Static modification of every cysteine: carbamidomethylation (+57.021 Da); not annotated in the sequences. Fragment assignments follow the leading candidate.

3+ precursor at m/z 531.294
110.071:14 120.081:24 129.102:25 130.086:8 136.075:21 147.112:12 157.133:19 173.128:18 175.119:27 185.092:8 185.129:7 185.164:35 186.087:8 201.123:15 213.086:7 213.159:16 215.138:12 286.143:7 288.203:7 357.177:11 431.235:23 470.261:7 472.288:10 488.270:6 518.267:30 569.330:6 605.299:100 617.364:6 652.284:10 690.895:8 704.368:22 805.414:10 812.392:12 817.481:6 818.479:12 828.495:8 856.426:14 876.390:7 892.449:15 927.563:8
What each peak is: 157.133 [internal AL-28], 173.128 [internal LS-28], 175.119 [y1], 185.129 [internal AL], 185.164 [a2], 201.123 [internal LS], 213.159 [b2], 215.138 [internal LT], 431.235 [y4], 518.267 [y5], 569.330 [b6-18], 605.299 [y6], 704.368 [y7], 805.414 [y8], 892.449 [y9]
Proposed sequence: VLTTTALSTVSSGAQR
Confidence in the match: 99%
Formula: C66H118N20O25
Calculated mass: 1590.8577 Da
Matched intensity: 57%
Taxon: Mus musculus
Measured neutral mass: 1590.860 Da
Order not fixed by the main ion series: V1-L2, T3-L7, G13-Q15

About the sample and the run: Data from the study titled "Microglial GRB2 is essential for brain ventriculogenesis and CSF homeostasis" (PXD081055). The analysed material came from Mus musculus. Experimental condition: material: whole brain; genotype: wild type (Grb2 fl/fl control). The enzyme used for digestion was trypsin. For these measurements the instrument was Q Exactive Plus and fragmentation was done by HCD.